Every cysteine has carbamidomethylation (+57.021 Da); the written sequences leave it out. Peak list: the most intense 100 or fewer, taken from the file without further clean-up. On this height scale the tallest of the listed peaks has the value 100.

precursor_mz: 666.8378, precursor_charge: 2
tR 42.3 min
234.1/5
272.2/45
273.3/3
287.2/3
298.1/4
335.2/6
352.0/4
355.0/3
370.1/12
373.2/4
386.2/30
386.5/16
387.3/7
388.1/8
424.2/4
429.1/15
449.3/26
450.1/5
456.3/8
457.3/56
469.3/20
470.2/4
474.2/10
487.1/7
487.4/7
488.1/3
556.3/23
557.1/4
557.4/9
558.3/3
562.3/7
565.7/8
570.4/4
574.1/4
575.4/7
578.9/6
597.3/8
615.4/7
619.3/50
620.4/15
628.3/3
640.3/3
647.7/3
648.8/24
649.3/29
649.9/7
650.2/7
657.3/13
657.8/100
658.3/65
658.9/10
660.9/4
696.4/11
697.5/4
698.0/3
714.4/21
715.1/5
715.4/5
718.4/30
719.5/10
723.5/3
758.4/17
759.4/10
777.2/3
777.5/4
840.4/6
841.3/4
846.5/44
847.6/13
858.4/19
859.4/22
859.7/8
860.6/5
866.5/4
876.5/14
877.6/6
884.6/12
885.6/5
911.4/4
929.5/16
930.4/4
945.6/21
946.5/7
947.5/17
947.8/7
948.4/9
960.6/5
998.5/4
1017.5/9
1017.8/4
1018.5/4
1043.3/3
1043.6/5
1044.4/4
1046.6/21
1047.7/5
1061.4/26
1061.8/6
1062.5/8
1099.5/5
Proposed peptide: DSLGTTTTVANPR
Confidence in the match: 99%
Molecular formula: C54H93N17O22
Mass error: -5.3 ppm
Matched intensity: 38%
Backbone bonds with an ion: 9 of 12
Species: Prymnesium parvum
Observed mass: 1331.661 Da
Peak labels: precursor-18^2 at 657.8, y4 at 457.3, y2 at 272.2, y3 at 386.2, b11 at 1061.4, y5 at 556.3, y8 at 859.4, b9-18 at 858.4, y7 at 758.4, b10 at 947.5, b10-18 at 929.5, b9 at 876.5, y6 at 657.3, b5 at 474.2, y7 13C at 759.4, y10 at 1017.5, b5-18 at 456.3, b6 at 575.4, b9 13C at 877.6, y9 at 960.6, b10-18 13C at 930.4, b4 at 373.2, b3-18 at 298.1, y6-17 at 640.3

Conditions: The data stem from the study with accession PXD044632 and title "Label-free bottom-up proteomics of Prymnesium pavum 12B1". Species of origin: Prymnesium parvum. Peptides were generated by digestion with trypsin. These are CID spectra acquired on Orbitrap Fusion. MS2 resolution: low (0.5 m/z tolerance).